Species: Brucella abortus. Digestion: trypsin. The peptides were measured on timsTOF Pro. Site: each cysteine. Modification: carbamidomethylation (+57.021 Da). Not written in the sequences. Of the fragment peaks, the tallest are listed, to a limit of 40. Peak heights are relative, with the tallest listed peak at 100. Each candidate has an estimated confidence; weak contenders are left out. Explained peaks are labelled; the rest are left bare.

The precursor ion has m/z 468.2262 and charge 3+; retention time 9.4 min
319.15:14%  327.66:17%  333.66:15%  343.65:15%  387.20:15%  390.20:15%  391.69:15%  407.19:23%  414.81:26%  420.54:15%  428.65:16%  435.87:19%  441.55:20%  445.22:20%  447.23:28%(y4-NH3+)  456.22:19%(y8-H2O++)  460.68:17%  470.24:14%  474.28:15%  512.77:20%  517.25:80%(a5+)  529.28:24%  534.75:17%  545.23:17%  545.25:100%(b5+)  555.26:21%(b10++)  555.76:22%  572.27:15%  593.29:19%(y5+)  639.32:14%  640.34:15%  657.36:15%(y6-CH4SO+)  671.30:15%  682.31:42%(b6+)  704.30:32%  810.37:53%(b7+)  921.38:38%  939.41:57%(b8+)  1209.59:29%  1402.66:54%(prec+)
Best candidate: GREMAHQELGM[+15.9949]K [90%]
Modified residues: oxidation on M11
Monoisotopic mass: 1401.6493 Da
Error: +5.3 ppm
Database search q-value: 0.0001
Protein: Translation initiation factor IF-3 (infC, P0A3L0)
Species: Brucella abortus
Measured neutral mass: 1401.657 Da